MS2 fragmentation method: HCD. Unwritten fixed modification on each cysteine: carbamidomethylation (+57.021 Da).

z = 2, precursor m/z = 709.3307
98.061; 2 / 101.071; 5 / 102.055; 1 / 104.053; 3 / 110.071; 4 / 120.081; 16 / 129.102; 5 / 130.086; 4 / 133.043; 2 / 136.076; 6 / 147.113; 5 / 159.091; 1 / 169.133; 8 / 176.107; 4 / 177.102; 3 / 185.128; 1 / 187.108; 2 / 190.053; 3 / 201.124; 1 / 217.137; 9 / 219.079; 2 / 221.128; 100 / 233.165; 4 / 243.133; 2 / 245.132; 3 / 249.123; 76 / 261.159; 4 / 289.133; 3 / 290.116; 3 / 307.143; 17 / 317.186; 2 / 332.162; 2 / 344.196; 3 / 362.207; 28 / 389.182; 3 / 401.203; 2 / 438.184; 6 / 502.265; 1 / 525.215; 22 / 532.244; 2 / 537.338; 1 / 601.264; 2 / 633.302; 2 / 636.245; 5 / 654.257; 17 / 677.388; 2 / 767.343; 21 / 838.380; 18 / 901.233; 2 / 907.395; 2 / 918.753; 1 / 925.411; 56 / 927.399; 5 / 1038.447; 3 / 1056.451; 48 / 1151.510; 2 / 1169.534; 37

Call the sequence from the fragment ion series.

The precursor has m/z 709.3307 and charge 2+, which gives a neutral mass of 1416.647 Da.

y ladder as read from the C-terminus, with water plus a proton (19.018) as the base:
y1 147.113: +128.095 = K
y2 307.143: +160.030 = C(+57.02)
y3 438.184: +131.041 = M
y4 525.215: +87.031 = S
y5 654.257: +129.042 = E
y6 767.343: +113.086 = L/I
y7 838.380: +71.037 = A
y8 925.411: +87.031 = S
y9 1056.451: +131.040 = M
y10 1169.534: +113.083 = L/I
Subtract the last y ion from the whole peptide (MH+): 248.12 = a gap that may be F + T (this step gives no order)

Stepping through the b ions from the N-terminus, beginning from a proton (1.007):
b2 249.123: +248.116 = a gap that may be F + T (this step gives no order)
b3 362.207: +113.084 = L/I

That gives {248.116}LMSALESMCK; these steps do not settle the rest. Any L could be I.

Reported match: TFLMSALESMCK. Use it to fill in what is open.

248.116 Da is TF, whose residues add up to 248.116.
The whole peptide comes to 1416.645 Da, against 1416.647 measured.

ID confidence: almost certain, 99%
Marked peaks:
ion	m/z
a(2)	221.128
b(2)	249.123
y(8)	925.411
y(9)	1056.451
y(10)	1169.534
b(3)	362.207
y(4)	525.215
y(6)	767.343
y(7)	838.380
y(2)	307.143
y(5)	654.257
F immonium	120.081
internal LM-CO	217.137
y(3)	438.184
y(1)	147.113
y(1)-H2O	129.102
y(5)-H2O	636.245
internal FL-CO	233.165
internal FL	261.159
y(1)-NH3	130.086
internal LM	245.132
y(9)-H2O	1038.447
M immonium	104.053
y(2)-H2O	289.133
y(2)-NH3	290.116
b(3)-H2O	344.196
C(cam) immonium	133.043
internal LMS	332.162
b(6)-H2O	633.302
internal MS	219.079
y(8)-H2O	907.395
internal SALE	401.203
internal LE	243.133
E immonium	102.055
internal AL	185.128